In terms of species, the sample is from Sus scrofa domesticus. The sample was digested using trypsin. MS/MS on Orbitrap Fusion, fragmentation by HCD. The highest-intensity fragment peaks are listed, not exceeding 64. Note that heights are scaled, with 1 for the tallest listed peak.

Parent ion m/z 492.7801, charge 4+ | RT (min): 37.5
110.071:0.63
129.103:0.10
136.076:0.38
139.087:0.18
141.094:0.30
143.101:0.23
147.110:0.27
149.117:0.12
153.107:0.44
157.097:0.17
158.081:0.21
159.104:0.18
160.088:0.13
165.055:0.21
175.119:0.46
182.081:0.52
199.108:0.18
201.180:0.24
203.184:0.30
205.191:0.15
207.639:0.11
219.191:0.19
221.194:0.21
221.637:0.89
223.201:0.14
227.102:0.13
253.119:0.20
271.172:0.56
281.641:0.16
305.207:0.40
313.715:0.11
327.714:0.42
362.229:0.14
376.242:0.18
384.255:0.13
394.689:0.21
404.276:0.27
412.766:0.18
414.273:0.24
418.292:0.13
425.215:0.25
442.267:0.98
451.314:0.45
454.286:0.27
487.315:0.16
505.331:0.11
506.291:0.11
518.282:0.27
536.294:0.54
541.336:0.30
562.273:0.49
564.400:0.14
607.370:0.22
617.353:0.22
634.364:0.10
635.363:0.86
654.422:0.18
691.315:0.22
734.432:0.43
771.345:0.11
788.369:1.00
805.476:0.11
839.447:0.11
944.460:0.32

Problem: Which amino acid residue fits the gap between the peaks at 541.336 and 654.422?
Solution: Observed 113.086, residue mass 113.084, matched to leucine or isoleucine (L/I).

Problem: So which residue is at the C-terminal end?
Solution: R (arginine).

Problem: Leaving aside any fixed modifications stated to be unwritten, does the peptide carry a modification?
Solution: Yes, report an iTRAQ 8-plex tag on the N-terminus.

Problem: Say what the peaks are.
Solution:
  110.071 imm. H
  129.103 int(VG-CO)
  136.076 imm. Y
  157.097 int(VG)
  175.119 y1
  199.108 int(PE-CO)
  221.637 b1++
  227.102 int(PE)
  271.172 b2++
  281.641 y4++
  327.714 b3++
  384.255 b4++
  394.689 y6++
  412.766 b5++
  414.273 a1
  425.215 y3
  442.267 b1
  454.286 b6-H2O++
  541.336 b2
  562.273 y4
  654.422 b3
  691.315 y5
  771.345 y6-NH3
  788.369 y6
  944.460 y8

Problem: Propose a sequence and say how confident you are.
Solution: [iTRAQ8plex]-HVLLGTVGVPEHSYR
How sure: almost certain

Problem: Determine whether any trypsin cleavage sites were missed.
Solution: There are none.

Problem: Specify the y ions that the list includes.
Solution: y1, y3, y4, y5, y6 and y8.

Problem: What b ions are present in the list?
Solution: b1, b2, b3, b4 and b5.

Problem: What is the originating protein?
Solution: Thy-1 membrane glycoprotein (THY1, A0A287B2P9), residues 61 to 75; number of other genes with the same peptide: 4.